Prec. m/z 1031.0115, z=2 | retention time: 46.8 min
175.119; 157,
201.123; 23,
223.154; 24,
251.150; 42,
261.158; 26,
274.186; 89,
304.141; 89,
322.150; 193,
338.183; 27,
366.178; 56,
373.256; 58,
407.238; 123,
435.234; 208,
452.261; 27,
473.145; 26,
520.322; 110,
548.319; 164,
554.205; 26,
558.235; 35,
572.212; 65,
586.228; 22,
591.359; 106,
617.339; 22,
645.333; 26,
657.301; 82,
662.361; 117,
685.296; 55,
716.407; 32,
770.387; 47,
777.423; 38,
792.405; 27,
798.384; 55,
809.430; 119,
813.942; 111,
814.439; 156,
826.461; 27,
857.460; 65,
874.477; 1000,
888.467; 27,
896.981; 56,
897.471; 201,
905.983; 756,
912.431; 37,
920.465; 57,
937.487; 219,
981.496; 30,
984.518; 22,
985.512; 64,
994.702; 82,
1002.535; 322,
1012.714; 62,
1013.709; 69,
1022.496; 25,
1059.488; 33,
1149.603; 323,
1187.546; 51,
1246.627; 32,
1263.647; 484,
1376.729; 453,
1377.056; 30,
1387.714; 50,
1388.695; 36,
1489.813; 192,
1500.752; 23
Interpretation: VC[Trioxidation]PSHILNFQPGEAFVVR
How sure: 0.90
Chemical formula: C92H141N25O27S
Theoretical neutral mass: 2060.0149 Da
Error: -3.2 ppm
Share of listed intensity explained: 83%
Cleavages seen: 15 of 17
Stretches of unproven order: V1-C2, G12-E13
Interpreted peaks: y1 at 175.119; y2 at 274.186; y3 at 373.256; y4 at 520.322; y5 at 591.359; y7 at 777.423; y8 at 874.477; y9 at 1002.535; y10 at 1149.603; y11 at 1263.647; y12 at 1376.729; y13 at 1489.813; y14 2+ at 813.942; y15 2+ at 857.460; y16 2+ at 905.983; b5 at 572.212; b6 at 685.296; b7 at 798.384; b8 at 912.431; b9 at 1059.488; b10 at 1187.546; y9-H2O at 984.518; y9-NH3 at 985.512; y11-NH3 at 1246.627; y16-H2O 2+ at 896.981; y16-NH3 2+ at 897.471; b5-H2O at 554.205; a6 at 657.301; a7 at 770.387; precursor-NH3 2+ at 1022.496; HI-CO internal at 223.154; HI internal at 251.150; PSH-H2O internal at 304.141; PSH internal at 322.150; SHI internal at 338.183; PSHI internal at 435.234; C[Trioxidation]PSH internal at 473.145; PSHIL internal at 548.319; PSHILN internal at 662.361; y14 2+ isotope at 814.439

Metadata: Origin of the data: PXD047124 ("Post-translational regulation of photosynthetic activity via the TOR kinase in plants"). The specimen is from Nicotiana benthamiana. The study asks how TOR kinase regulates the chloroplast ppGpp synthase RSH3. Proteomic runs in Nicotiana benthamiana leaves test proximity labelling of proteins by TurboID-LST8 against a TurboID-YFP control (with or without co-expressed RSH3-GFP, 30 min or 2 h biotin). They also map phosphosites on immunoprecipitated RSH3 N-terminal region-GFP after TOR inhibition with AZD-8055 or a mock control. Recorded for this sample: material: leaf; treatment: AZD-8055 (TOR inhibitor); dose: 10 µM. The digesting enzyme was trypsin. Spectra were acquired by HCD fragmentation; the instrument was Q Exactive.